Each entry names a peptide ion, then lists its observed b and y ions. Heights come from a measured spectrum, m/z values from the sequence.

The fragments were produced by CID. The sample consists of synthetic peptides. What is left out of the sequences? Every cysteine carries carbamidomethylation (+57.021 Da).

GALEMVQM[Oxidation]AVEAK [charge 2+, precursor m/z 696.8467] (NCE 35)
218.1499, 10 "y2"
242.1499, 3 "b3"
347.1925, 45 "y3"
371.1925, 12 "b4"
446.2609, 23 "y4"
502.2330, 16 "b5"
511.7541, 2 "y9(2+)"
517.2980, 17 "y5"
576.2754, 11 "y10(2+)"
601.3014, 35 "b6"
632.8174, 22 "y11(2+)"
664.3334, 44 "y6"
668.3360, 8 "y12(2+)"
729.3600, 11 "b7"
792.3920, 58 "y7"
876.3954, 15 "b8"
891.4604, 47 "y8"
947.4325, 24 "b9"
1022.5009, 42 "y9"
1046.5009, 100 "b10"
1151.5435, 11 "y10"
1175.5435, 39 "b11"
1246.5806, 27 "b12"

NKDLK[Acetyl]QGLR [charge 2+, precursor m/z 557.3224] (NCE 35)
175.1190, 5 "y1"
243.1452, 21 "b2"
288.2030, 4 "y2"
345.2245, 18 "y3"
358.1721, 14 "b3"
385.2138, 1 "b6(2+)"
436.2534, 3 "y7(2+)"
470.2665, 2 "b8(2+)"
471.2562, 12 "b4"
473.2831, 26 "y4"
500.3009, 21 "y8(2+)"
641.3617, 11 "b5"
643.3886, 38 "y5"
756.4727, 43 "y6"
769.4203, 8 "b6"
826.4418, 3 "b7"
871.4996, 100 "y7"
939.5258, 10 "b8"

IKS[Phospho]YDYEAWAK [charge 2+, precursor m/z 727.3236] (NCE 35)
218.1499, 11 "y2"
242.1863, 42 "b2"
344.1411, 2 "b5(2+)"
384.1898, 4 "y6(2+)"
404.2292, 27 "y3"
409.1847, 4 "b3"
441.7032, 3 "y7(2+)"
475.2664, 58 "y4"
490.1941, 1 "b7(2+)"
572.2480, 2 "b4"
604.3090, 30 "y5"
606.7341, 2 "y9(2+)"
618.7523, 4 "b9(2+)"
654.2708, 6 "b10(2+)"
670.7816, 56 "y10(2+)"
687.2750, 59 "b5"
767.3723, 89 "y6"
850.3383, 8 "b6"
882.3992, 54 "y7"
979.3809, 15 "b7"
1045.4625, 100 "y8"
1050.4180, 12 "b8"
1212.4609, 99 "y9"
1236.4973, 18 "b9"
1307.5344, 15 "b10"
1340.5559, 1 "y10"

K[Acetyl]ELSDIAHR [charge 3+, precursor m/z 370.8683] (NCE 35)
156.5926, 10 "y2(2+)"
175.1190, 15 "y1"
192.1111, 16 "y3(2+)"
248.6532, 69 "y4(2+)"
300.1554, 19 "b2"
306.1666, 6 "y5(2+)"
308.1529, 1 "b5(2+)"
312.1779, 53 "y2"
349.6826, 20 "y6(2+)"
364.6949, 42 "b6(2+)"
383.2150, 100 "y3"
400.2134, 3 "b7(2+)"
406.2247, 72 "y7(2+)"
413.2395, 13 "b3"
468.7429, 6 "b8(2+)"
470.7460, 21 "y8(2+)"
496.2990, 9 "y4"
500.2715, 8 "b4"
611.3260, 7 "y5"
615.2985, 87 "b5"
698.3580, 2 "y6"
728.3825, 14 "b6"
799.4196, 2 "b7"